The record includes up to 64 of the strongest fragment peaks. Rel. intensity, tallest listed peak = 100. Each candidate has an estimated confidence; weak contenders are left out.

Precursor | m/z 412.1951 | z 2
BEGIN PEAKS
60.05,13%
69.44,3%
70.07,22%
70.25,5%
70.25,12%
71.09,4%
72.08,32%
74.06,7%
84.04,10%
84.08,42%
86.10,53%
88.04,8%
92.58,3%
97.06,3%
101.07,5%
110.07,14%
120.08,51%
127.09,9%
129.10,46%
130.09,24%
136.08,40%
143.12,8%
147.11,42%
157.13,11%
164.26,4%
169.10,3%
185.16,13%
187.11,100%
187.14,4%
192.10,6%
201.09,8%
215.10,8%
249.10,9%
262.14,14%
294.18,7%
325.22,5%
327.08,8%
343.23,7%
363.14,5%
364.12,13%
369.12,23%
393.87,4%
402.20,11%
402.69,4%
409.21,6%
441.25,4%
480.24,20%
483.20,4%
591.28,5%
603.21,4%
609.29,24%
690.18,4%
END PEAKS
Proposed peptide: DVEAFDK (confident)
Modifications: none | Matched intensity: 56% | Bond coverage: 5 of 6 | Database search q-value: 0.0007 | From protein: Uncharacterized protein (Fjoh_3728, A5FDH7) | Order not fixed by the main ion series: D1-V2
Annotated peaks:
mz,ion
72.08,imm. V
84.04,imm. E-H2O
84.08,imm. K-NH3
88.04,a1
120.08,imm. F
129.10,y1-H2O
130.09,y1-NH3
147.11,y1
187.11,a2
201.09,int EA
215.10,b2
262.14,y2
409.21,y3
480.24,y4
591.28,y5-H2O
609.29,y5

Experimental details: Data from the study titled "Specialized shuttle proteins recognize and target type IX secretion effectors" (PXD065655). Sample source (organism): Flavobacterium johnsoniae. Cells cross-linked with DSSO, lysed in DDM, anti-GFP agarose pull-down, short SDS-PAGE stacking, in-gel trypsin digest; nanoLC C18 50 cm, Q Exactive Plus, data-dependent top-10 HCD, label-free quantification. The sample: strain: CJ1827 (streptomycin-resistant derivative of ATCC 17061); material: cell lysate; medium: Casitone Yeast Extract (CYE); extract: anti-GFP co-immunoprecipitation after DSSO cross-linking. Protease used: trypsin. MS/MS acquired on Q Exactive Plus. Fragment m/z values are singly charged equivalents where a charge could be assigned, and as recorded otherwise.